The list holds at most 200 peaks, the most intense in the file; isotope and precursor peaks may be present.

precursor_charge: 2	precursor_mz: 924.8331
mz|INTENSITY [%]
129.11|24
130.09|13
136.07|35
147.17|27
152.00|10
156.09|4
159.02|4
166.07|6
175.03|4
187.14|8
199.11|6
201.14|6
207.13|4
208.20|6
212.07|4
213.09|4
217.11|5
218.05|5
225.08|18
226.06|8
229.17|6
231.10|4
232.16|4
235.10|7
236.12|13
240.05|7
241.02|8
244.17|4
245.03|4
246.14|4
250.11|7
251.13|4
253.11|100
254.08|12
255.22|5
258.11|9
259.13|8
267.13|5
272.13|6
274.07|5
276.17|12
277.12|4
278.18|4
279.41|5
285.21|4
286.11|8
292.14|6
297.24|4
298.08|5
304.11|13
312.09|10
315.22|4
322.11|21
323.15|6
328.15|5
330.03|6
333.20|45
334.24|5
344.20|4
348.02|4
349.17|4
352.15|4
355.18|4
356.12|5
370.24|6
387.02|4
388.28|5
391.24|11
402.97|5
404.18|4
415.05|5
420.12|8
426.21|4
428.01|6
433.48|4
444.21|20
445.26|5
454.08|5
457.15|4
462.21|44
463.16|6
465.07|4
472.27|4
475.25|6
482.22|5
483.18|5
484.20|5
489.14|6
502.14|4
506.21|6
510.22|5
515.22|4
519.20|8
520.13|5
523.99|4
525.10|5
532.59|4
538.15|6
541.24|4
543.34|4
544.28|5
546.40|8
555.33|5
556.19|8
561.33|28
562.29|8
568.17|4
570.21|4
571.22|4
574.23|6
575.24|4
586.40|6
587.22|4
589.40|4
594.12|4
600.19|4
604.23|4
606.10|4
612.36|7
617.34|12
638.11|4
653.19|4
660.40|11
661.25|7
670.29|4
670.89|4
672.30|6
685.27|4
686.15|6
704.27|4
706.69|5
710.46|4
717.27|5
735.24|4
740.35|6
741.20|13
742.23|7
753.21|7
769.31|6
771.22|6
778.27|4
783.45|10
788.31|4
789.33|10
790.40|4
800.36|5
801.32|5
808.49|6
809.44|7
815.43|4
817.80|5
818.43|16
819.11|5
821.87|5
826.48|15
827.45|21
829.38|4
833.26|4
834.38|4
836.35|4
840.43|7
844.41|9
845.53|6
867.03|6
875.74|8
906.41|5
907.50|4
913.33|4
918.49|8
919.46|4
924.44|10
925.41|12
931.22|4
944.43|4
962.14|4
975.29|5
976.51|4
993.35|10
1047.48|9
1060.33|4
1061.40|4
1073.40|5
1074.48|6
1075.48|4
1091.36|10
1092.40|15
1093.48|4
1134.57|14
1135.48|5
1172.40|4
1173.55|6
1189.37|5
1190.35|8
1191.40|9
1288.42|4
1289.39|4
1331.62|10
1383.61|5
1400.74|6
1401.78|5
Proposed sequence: DHS(+79.97)S(+79.97)QSEEEVVEGEK
ID confidence: 0.95
Other candidates: nothing close
PTMs: phosphorylation on S3 and phosphorylation on S4; Formula: C67H107N19O38P2; Theoretical neutral mass: 1847.6500 Da; Precursor error: +0.9 ppm; From protein: BCL2/adenovirus E1B 19 kDa protein-interacting protein 3-like (Bnip3l, Q9Z2F7); Protein's organism: Mus musculus; Order taken from the database: D1-H2, S4-Q5
Matched peaks:
129.11,y(1)-H2O
147.17,y(1)
225.08,a(2)
235.10,b(2)-H2O
236.12,b(2)-NH3
253.11,b(2)
258.11,y(2)-H2O
276.17,y(2)
315.22,y(3)-H2O
322.11,b(3)-H3PO4
333.20,y(3)
420.12,b(3)
444.21,y(4)-H2O
462.21,y(4)
463.16,y(4) isotope
489.14,b(4)-H3PO4
543.34,y(5)-H2O
544.28,y(5)-NH3
546.40,b(9)-H3PO4++
561.33,y(5)
562.29,y(5) isotope
617.34,b(5)-H3PO4
660.40,y(6)
704.27,b(6)-H3PO4
789.33,y(7)
790.40,y(7) isotope
818.43,y(14)-H3PO4++
833.26,b(7)-H3PO4
918.49,y(8)
919.46,y(8) isotope
931.22,b(7)
1047.48,y(9)
1060.33,b(8)
1091.36,b(9)-H3PO4
1134.57,y(10)
1135.48,y(10) isotope
1189.37,b(9)
1190.35,b(10)-H3PO4
1288.42,b(10)
1331.62,y(12)-H3PO4

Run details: The sample material stems from Mus musculus. Source instrument: Orbitrap Fusion Lumos. Low-resolution MS/MS; allow 0.5 m/z on fragment masses.